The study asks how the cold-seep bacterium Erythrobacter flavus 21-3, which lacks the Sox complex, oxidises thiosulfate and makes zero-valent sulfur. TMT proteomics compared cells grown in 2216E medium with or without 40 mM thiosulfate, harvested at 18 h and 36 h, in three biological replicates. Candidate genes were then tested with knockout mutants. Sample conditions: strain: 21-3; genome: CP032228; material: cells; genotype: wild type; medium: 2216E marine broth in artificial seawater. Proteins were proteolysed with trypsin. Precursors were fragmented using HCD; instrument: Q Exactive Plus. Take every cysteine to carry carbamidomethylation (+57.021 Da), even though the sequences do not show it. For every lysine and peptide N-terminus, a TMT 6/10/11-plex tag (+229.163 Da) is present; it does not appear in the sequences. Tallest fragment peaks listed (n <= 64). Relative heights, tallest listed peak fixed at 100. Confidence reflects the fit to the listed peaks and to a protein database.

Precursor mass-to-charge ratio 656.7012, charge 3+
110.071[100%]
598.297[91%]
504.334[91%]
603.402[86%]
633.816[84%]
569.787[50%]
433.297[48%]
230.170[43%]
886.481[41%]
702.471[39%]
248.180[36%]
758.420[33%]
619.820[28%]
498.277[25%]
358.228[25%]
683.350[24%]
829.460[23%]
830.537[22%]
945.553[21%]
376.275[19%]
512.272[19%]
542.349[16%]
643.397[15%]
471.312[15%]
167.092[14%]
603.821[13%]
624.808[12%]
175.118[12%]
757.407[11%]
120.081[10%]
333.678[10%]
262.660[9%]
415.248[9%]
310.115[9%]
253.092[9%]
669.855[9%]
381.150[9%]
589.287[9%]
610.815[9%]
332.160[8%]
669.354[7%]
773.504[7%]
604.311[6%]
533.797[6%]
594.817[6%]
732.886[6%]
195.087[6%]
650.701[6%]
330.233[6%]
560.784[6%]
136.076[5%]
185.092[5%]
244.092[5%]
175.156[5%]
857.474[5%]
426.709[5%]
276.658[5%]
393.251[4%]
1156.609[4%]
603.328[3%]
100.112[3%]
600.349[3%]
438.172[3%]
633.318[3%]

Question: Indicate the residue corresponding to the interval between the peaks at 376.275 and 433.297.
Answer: Delta = 57.022; match: glycine (G) (residue mass 57.021).

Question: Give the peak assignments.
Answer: 110.071 = Imm-H, 167.092 = internal-GH-CO, 195.087 = internal-GH, 230.170 = cleaved tag, 244.092 = internal-N[+0.9840]AG, 253.092 = internal-HD, 310.115 = internal-GHD, 330.233 = a1, 358.228 = b1, 376.275 = y1, 381.150 = internal-N[+0.9840]AGH, 433.297 = y2, 471.312 = b2, 504.334 = y3, 512.272 = b8 2+, 542.349 = b3, 560.784 = b9-H2O 2+, 569.787 = b9 2+, 589.287 = b10-H2O 2+, 598.297 = b10 2+, 603.402 = y4, 624.808 = b11-H2O 2+, 633.816 = b11 2+, 643.397 = b4, 650.701 = precursor-H2O 3+, 683.350 = b12 2+, 702.471 = y5, 732.886 = b13 2+, 758.420 = b5, 773.504 = y6, 829.460 = b6, 886.481 = b7, 945.553 = y8

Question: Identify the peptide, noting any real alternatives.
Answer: QIATN[+0.9840]AGHDGAVVAGK [0.99]

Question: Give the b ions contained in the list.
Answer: b1, b2, b3, b4, b5, b6, b7, b8, b9, b10, b11, b12 and b13.

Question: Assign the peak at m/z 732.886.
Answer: The peak at m/z 732.886 is the ion b13 2+, which here means the first 13 residues (QIATNAGHDGAVV), charge 2+.